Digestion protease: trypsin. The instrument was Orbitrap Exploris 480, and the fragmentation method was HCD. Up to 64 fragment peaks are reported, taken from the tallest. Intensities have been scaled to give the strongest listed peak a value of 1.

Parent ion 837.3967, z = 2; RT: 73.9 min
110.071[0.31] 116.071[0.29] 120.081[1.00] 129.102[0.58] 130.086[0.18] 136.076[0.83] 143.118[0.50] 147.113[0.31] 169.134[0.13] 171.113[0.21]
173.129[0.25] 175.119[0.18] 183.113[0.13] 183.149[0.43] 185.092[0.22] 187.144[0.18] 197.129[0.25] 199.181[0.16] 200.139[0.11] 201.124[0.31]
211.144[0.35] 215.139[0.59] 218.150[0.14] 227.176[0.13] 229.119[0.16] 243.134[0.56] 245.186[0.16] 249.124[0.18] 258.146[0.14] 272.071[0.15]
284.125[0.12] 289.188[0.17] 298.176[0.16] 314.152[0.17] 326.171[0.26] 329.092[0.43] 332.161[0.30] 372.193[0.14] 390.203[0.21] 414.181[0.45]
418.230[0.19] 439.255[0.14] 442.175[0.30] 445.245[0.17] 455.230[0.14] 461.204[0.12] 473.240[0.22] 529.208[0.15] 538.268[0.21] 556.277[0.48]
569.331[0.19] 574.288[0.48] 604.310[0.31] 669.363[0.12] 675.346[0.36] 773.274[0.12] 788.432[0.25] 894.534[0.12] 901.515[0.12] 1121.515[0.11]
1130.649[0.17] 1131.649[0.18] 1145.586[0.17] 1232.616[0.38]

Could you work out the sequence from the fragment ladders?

At charge 2+, a precursor m/z of 837.3967 gives a neutral mass of 1672.779 Da.

The y series is read from the C-terminus and starts from water plus a proton (19.018):
y1 147.113: +128.095 = K
y2 218.150: +71.037 = A
y3 289.188: +71.038 = A
y4 418.230: +129.042 = E
y5 604.310: +186.080 = W
y6 675.346: +71.036 = A
y7 788.432: +113.086 = L/I
y8 901.515: +113.083 = L/I
y10 1145.586: +244.071 = a gap (could be D + E, or M(+15.99) + P, in either order)
y11 1232.616: +87.030 = S
Delta (MH+ - last y): 441.17 = an unread stretch

b ladder as read from the N-terminus, with a proton (1.007) as the base:
b? 272.071: +271.064 = an unread stretch
b? 329.092: +57.021 = G
b? 442.175: +113.083 = L/I
b? 529.208: +87.033 = S
b? 773.274: +244.066 = a gap (could be D + E, in either order)

What the steps support is [271.064]GLS[244.066]LLAWEAAK; they leave the rest open. Read L as L or I.

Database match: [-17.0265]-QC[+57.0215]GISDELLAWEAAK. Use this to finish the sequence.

[-17.0265]-QC[+57.0215] weighs 271.063, for the gap of 271.064.
DE weighs 244.070, for the gap of 244.066.
Peptide mass: 1672.777 Da (calculated).

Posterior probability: 99%
Peak annotations: y1-H2O at 129.102; y1-NH3 at 130.086; y1 at 147.113; y2-H2O at 200.139; y2-NH3 at 201.124; y2 at 218.150; internal GIS at 258.146; b2 at 272.071; y3 at 289.188; b3 at 329.092; a4 at 414.181; y4 at 418.230; b4 at 442.175; b5 at 529.208; y5 at 604.310; y6 at 675.346; b7 at 773.274; y7 at 788.432; y8 at 901.515; y10 at 1145.586; y11 at 1232.616